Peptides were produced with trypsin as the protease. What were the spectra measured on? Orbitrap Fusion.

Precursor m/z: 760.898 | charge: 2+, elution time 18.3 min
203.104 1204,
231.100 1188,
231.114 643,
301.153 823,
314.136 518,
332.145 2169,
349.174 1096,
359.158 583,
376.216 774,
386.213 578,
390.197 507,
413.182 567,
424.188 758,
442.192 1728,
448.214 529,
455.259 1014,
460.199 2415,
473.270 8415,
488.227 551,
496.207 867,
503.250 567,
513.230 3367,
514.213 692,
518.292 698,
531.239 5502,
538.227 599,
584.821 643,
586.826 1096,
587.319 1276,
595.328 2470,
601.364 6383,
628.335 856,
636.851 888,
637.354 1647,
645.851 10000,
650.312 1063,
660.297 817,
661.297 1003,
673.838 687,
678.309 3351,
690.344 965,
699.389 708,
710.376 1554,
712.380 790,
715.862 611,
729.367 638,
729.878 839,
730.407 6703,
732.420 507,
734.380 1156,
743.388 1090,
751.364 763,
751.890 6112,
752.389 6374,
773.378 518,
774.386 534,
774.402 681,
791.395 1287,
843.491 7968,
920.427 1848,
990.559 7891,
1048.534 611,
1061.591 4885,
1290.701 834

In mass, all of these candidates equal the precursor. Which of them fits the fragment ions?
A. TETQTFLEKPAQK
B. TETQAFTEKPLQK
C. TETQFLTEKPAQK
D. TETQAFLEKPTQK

D; TETQAFLEKPTQK. Matching the b and y ions to the spectrum gives 8 for A, 12 for B, 8 for C and 19 for D.

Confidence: high
Assignments: 203.104: a2 | 231.100: b2 | 314.136: b3-H2O | 332.145: b3 | 359.158: internal-ETQ | 376.216: y3 | 442.192: b4-H2O | 448.214: internal-TQAF | 455.259: y4-H2O | 460.199: b4 | 473.270: y4 | 513.230: b5-H2O | 514.213: b5-NH3 | 518.292: internal-FLEK | 531.239: b5 | 586.826: y10-NH3++ | 595.328: y10++ | 601.364: y5 | 636.851: y11-H2O++ | 645.851: y11++ | 650.312: a6 | 660.297: b6-H2O | 678.309: b6 | 710.376: y12++ | 730.407: y6 | 751.890: precursor-H2O++ | 752.389: precursor-NH3++ | 773.378: b7-H2O | 791.395: b7 | 843.491: y7 | 920.427: b8 | 990.559: y8 | 1048.534: b9 | 1061.591: y9 | 1290.701: y11